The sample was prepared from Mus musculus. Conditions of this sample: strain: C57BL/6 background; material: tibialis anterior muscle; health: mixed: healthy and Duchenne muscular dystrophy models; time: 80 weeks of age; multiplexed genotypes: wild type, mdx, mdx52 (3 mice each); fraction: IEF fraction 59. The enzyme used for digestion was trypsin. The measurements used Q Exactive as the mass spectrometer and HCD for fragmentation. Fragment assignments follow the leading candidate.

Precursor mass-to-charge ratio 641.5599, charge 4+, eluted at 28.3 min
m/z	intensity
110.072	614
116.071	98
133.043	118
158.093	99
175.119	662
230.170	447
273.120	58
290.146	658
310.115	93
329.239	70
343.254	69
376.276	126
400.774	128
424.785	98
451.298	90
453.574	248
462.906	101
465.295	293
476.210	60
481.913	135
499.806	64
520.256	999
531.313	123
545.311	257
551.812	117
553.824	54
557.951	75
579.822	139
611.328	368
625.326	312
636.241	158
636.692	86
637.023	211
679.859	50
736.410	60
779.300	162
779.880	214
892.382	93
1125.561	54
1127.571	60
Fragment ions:
| m/z | ion |
|---|---|
| 175.119 | y1 +R |
| 290.146 | y2 +D |
| 476.210 | y4 +AD |
| 636.241 | y5 +C[Carbamidomethyl] |
| 779.300 | y6 +E[Methyl] |
| 892.382 | y7 +L |
| 329.239 | b1 +[TMT6plex]-V |
| 400.774 | b3^2 +NK[TMT6plex] |
| 465.295 | b4^2 +E |
| 545.311 | b5^2 +C[Carbamidomethyl] |
| 625.326 | b6^2 +C[Carbamidomethyl] |
| 462.906 | b7^3 +H |
| 481.913 | b8^3 +G |
| 779.880 | b9^2 +D |
| 520.256 | b9^3 |
| 557.951 | b10^3 +L |
| 158.093 | y1-NH3 |
| 273.120 | y2-NH3 |
| 310.115 | y5-NH3^2 |
| 110.072 | H immonium |
| 133.043 | C(cam) immonium |
| 230.170 | intact tag |
What it could be:
1) [TMT6plex]-VNK[TMT6plex]EC[Carbamidomethyl]C[Carbamidomethyl]HGDLLE[Methyl]C[Carbamidomethyl]ADDR | 90%
PTMs: a TMT 6/10/11-plex tag on the N-terminus, a TMT 6/10/11-plex tag on K3, carbamidomethylation on C5, carbamidomethylation on C6, methylation on E12 and carbamidomethylation on C13 | Molecular formula: C98[13C]8H173N29[15N]2O36S3 | Bond coverage: 14 of 16 | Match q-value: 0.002 | Taxon: Mus musculus | Observed mass: 2562.210 Da | Residues whose order the peaks leave open: N2-K3, A14-D15